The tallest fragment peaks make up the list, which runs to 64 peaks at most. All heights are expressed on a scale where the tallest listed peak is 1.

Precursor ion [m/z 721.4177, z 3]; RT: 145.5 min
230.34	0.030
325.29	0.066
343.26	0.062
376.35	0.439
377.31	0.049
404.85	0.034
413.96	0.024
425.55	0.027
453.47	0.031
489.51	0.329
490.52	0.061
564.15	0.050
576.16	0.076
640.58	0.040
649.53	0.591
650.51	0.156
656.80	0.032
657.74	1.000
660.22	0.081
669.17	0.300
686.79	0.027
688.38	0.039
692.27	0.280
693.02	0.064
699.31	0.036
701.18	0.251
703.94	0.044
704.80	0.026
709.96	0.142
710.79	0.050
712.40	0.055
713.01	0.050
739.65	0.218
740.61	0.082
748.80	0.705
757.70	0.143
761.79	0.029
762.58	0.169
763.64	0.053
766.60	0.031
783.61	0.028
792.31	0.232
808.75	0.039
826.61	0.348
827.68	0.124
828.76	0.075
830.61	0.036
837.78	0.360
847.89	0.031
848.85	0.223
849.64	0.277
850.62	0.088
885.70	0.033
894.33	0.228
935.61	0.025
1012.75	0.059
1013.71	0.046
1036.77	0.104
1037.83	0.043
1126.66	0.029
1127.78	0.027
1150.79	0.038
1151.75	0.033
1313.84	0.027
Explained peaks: y1+ = 376.35; y2+ = 489.51; y3+ = 649.53; y3++ = 325.29; y4+ = 762.58; y5+ = 849.64; y5++ = 425.55; y6+ = 1012.75; y7+ = 1126.66; y7++ = 564.15; y9++ = 669.17; b1+ = 343.26; b4+ = 640.58; b5+ = 739.65; b8+ = 1036.77; b9+ = 1150.79; b9++ = 576.16; b10+ = 1313.84; b10++ = 657.74; b11++ = 701.18; b12++ = 757.70; b13++ = 837.78; b14++ = 894.33; y9-H2O++ = 660.22; b7-H2O++ = 453.47; b11-H2O++ = 692.27; b12-H2O++ = 748.80; b6+ or y12++ = 826.61; y1+ M+1 = 377.31; y2+ M+1 = 490.52; y3+ M+1 = 650.51; b5+ M+1 = 740.61; y4+ M+1 = 763.64; y5+ M+1 = 850.62; y6+ M+1 = 1013.71; b8+ M+1 = 1037.83; b9+ M+1 = 1151.75
Peptide call: [TMT6plex]-LPAEVSPINYSLC[Carbamidomethyl]LK[TMT6plex], 0.99
Modified residues: a TMT 6/10/11-plex tag on the N-terminus, carbamidomethylation on C13 and a TMT 6/10/11-plex tag on K15
Chemical formula: C93[13C]8H166N20[15N]2O27S
Calculated mass: 2161.2223 Da
Mass error: +4.2 ppm
Intensity explained: 81%
Cleavages seen: 11 of 14
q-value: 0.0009
Source protein: Puromycin-sensitive aminopeptidase (Npepps, Q11011)

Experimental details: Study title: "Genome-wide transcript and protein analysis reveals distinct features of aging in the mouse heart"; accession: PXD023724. The specimen is from Mus musculus. The sample: strain: Diversity Outbred; material: heart; mixed in run: 10 mice of ages 6, 12 and 18 months, both sexes. Proteins were cut into peptides with trypsin. Spectra from Orbitrap Fusion, fragmentation method CID. MS2 resolution: low (0.5 m/z tolerance).